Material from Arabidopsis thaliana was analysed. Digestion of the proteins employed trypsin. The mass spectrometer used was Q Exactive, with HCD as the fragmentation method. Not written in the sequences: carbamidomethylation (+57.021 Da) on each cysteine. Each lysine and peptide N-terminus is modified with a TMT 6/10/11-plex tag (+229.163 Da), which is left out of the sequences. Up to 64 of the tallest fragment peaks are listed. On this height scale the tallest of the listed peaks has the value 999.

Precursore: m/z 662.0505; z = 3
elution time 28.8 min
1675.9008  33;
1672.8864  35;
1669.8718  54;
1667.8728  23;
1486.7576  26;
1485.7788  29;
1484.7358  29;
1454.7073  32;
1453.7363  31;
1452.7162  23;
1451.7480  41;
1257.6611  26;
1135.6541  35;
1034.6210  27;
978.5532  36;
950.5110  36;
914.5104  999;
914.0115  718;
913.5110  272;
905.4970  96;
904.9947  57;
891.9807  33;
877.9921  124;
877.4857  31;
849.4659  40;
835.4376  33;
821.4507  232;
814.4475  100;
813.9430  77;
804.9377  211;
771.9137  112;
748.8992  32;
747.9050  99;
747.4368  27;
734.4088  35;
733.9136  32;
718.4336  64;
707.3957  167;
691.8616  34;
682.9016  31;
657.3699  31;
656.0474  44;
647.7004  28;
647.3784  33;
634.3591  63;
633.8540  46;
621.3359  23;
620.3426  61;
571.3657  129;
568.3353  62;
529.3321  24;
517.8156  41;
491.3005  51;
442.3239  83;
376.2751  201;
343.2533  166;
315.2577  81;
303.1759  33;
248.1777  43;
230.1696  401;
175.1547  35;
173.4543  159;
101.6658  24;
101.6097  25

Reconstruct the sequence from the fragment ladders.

Taking the precursor at m/z 662.0505 with its charge of 3+, we get a neutral mass of 1983.130 Da.

From the C-terminus, the y series, with water plus one proton (19.018) as its origin:
y1 376.2751: +357.2573 = K(+229.16)
y2 491.3005: +115.0254 = D
y3 620.3426: +129.0421 = E
y5 1034.6210: +414.2784 = possibly G + K(+229.16)
y6 1135.6541: +101.0331 = T
Spacing between the final y ion and MH+: 848.48 = a gap (residues unknown)

From a start of one proton (1.007), the b ions read from the N-terminal end:
b1 343.2533: +342.2460 = L/I with the terminal +229.16
b2 442.3239: +99.0706 = V
b3 571.3657: +129.0418 = E
b4 718.4336: +147.0679 = F
b5 849.4659: +131.0323 = M
b6 950.5110: +101.0451 = T

These steps get as far as LVEFMT{414.2784}EDK, leaving the gaps open. Each L may be isoleucine.

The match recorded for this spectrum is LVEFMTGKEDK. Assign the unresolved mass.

414.2784 = GK(+229.16) (calculated 414.279)
Peptide mass: 1983.132 Da (calculated).

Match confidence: 99%
Fragment annotation: {"cleaved tag": 230.1696, "a1": 315.2577, "b1": 343.2533, "y1": 376.2751, "b2": 442.3239, "y2": 491.3005, "y5++": 517.8156, "y6++": 568.3353, "b3": 571.3657, "y3": 620.3426, "y7++": 633.8540, "y7++ isotope": 634.3591, "precursor-H2O+++": 656.0474, "b8++": 682.9016, "y8++": 707.3957, "b4": 718.4336, "b9++": 747.4368, "y9++": 771.9137, "b10++": 804.9377, "y10++": 821.4507, "b5": 849.4659, "b6": 950.5110, "y5": 1034.6210, "y6": 1135.6541}